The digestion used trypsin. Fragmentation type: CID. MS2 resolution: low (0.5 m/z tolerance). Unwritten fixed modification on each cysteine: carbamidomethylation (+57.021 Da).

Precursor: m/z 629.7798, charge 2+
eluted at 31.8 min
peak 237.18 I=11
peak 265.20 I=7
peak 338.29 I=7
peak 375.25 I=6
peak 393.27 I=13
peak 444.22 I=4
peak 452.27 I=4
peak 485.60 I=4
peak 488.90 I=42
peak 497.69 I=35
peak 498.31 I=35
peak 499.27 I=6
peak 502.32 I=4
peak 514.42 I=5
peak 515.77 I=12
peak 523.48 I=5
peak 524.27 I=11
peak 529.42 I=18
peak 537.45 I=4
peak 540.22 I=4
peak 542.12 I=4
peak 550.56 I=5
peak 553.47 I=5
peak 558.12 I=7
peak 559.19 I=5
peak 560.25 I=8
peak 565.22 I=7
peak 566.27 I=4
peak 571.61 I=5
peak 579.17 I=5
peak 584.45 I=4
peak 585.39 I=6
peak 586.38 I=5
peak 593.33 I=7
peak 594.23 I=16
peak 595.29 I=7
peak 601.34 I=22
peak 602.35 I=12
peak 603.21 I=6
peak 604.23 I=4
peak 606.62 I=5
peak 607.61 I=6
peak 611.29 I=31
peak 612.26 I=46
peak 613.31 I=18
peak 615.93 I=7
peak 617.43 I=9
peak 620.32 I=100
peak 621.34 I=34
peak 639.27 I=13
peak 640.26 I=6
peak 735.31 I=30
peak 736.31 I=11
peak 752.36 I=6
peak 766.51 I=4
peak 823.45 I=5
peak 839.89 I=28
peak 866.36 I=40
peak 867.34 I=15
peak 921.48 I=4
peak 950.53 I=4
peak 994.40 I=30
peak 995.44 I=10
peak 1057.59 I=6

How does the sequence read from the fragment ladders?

In neutral form, the 2+ precursor at m/z 629.7798 has a mass of 1257.545 Da.

For the y series, read from the C-terminus and start from water plus a proton (19.018):
y2 338.29: +319.27 = maybe R + Y; order not shown
y3 452.27: +113.98 = N
y5 620.32: +168.05 = maybe A + P; order not shown
y6 735.31: +114.99 = D
y7 866.36: +131.05 = M
y8 994.40: +128.04 = K/Q
Subtract the last y ion from the whole peptide (MH+): 264.15 = maybe T + Y; order not shown

b ladder (N-terminus first), start = proton (1.007):
b2 265.20: +264.19 = maybe T + Y; order not shown
b3 393.27: +128.07 = K/Q
b4 524.27: +131.00 = M
b5 639.27: +115.00 = D
b6 736.31: +97.04 = P
b8 921.48: +185.17 = maybe A + N, or G + K/Q; order not shown
From the last b ion to the whole peptide (MH+ - H2O): 319.06 = maybe R + Y; order not shown

Between the cleavages of b 736.31 and y 452.27, by the precursor mass: 70.98 = A

Together the steps give [264.19](K/Q)MDPAN[319.27], with each open stretch written as its mass.

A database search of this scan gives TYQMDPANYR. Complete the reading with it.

Gap 264.19 -> TY (264.111)
Gap 319.27 -> YR (319.164)
The whole peptide comes to 1257.545 Da, against 1257.545 measured.

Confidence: very strong
Peak identities:
338.29: y2
452.27: y3
620.32: y5
735.31: y6
866.36: y7
994.40: y8
497.69: y8(2+)
265.20: b2
393.27: b3
524.27: b4
639.27: b5
736.31: b6
921.48: b8
488.90: y8-H2O(2+)
375.25: b3-H2O
237.18: a2
621.34: y5 isotope
640.26: b5 isotope
867.34: y7 isotope
995.44: y8 isotope